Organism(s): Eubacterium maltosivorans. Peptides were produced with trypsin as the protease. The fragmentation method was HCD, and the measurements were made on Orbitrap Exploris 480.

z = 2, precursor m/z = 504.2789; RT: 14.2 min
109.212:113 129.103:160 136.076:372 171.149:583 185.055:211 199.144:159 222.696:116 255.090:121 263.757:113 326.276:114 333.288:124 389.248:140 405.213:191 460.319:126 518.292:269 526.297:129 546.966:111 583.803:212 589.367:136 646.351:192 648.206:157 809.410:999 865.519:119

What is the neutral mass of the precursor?
That works out to 1006.543 Da: (m/z − 1.00728) × 2.

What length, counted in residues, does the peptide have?
Peptide length = 8 residues.

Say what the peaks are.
[(389.248, "y3 +LTR"), (518.292, "y4 +E"), (646.351, "y5 +Q"), (809.410, "y6 +Y"), (405.213, "y6²⁺"), (199.144, "b2 +VV"), (171.149, "a2"), (136.076, "imm Y")]

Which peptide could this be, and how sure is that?
VVYQELTR
ID confidence: 0.99

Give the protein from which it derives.
2,3-bisphosphoglycerate-independent phosphoglycerate mutase (gpmI, A0A4P9CB31), residues 74 to 81.

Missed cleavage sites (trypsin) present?
No, none.